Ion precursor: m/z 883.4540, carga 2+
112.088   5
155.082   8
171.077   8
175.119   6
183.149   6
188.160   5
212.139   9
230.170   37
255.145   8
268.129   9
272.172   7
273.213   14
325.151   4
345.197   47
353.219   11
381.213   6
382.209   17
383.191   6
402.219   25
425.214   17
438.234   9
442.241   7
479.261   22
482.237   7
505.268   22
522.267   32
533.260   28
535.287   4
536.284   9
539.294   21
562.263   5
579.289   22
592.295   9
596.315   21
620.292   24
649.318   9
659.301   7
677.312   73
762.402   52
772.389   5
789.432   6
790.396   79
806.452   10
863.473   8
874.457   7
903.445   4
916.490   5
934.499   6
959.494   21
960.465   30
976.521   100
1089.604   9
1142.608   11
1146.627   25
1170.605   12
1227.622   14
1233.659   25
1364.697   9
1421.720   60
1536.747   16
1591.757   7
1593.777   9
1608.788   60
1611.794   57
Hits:
- [TMT6plex]-DGMSGLP[Oxidation]GPIGPP[Oxidation]GPR, 75%
Explained peaks:
- y1, 175.119
- y2, 272.172
- y4, 442.241
- y5, 539.294
- y6, 596.315
- y8, 806.452
- y9, 863.473
- y10, 976.521
- y11, 1089.604
- y12, 1146.627
- y13, 1233.659
- y14, 1364.697
- y15, 1421.720
- b1, 345.197
- b2, 402.219
- b3, 533.260
- b4, 620.292
- b5, 677.312
- b6, 790.396
- b7, 903.445
- b8, 960.465
- b10, 1170.605
- b11, 1227.622
- y2-NH3, 255.145
- y4-NH3, 425.214
- y5-NH3, 522.267
- y6-NH3, 579.289
- y8-NH3, 789.432
- y10-NH3, 959.494
- b5-H2O, 659.301
- b6-H2O, 772.389
- a3, 505.268
- a4, 592.295
- a5, 649.318
- a6, 762.402
- a10, 1142.608
- p-H2O^2+, 874.457
- GP internal, 155.082
- P[Oxidation]G internal, 171.077
- P[Oxidation]GP internal, 268.129
- GPP[Oxidation]G internal, 325.151
- LP[Oxidation]GP internal, 381.213
- P[Oxidation]GPIG internal, 438.234
- P[Oxidation]GPIGP internal, 535.287
- Imm-R-NH3, 112.088
- intact tag, 230.170

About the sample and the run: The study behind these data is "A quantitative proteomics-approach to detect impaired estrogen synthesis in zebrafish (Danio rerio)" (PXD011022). Sample organism: Danio rerio. Recorded for this sample: material: testis; time: 21 days exposure. The sample was digested using trypsin. Note that the instrument was Q Exactive.